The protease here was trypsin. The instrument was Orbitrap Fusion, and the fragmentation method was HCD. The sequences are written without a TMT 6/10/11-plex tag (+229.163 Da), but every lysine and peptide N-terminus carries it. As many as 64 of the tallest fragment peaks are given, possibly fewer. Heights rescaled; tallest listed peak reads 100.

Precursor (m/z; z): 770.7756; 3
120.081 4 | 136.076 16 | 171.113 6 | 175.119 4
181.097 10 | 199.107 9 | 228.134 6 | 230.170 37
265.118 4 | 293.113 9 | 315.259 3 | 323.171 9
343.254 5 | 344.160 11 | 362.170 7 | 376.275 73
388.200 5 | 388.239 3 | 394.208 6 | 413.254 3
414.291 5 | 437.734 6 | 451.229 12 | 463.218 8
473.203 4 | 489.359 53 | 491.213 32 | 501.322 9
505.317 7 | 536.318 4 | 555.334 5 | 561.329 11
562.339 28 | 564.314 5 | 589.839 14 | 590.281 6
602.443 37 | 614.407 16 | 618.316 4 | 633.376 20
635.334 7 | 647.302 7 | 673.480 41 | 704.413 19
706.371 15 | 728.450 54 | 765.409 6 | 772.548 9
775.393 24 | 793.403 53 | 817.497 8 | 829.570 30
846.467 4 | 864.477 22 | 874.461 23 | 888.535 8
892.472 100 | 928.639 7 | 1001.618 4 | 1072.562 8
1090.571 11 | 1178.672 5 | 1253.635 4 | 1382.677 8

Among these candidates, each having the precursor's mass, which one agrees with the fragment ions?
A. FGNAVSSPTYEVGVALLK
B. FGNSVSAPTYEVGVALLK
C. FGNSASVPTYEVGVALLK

Option C, FGNSASVPTYEVGVALLK. Matching b and y ions: 11 for A, 12 for B and 14 for C.

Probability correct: 0.99
What each peak is:
- y1, 376.28
- y2, 489.36
- y3, 602.44
- y4, 673.48
- y5, 772.55
- y6, 829.57
- y7, 928.64
- b4, 635.33
- b5, 706.37
- b6, 793.40
- b7, 892.47
- b9, 1090.57
- b10, 1253.64
- b11, 1382.68
- b6-H2O, 775.39
- b7-H2O, 874.46
- b9-H2O, 1072.56
- a6, 765.41
- a7, 864.48
- int VA, 171.11
- int PT-H2O, 181.10
- int PT, 199.11
- int GVA, 228.13
- int TY, 265.12
- int YE, 293.11
- int PTY-H2O, 344.16
- int PTY, 362.17
- int PTYE, 491.21
- int PTYEV, 590.28
- int PTYEVG, 647.30
- imm F, 120.08
- imm Y, 136.08
- tag ion, 230.17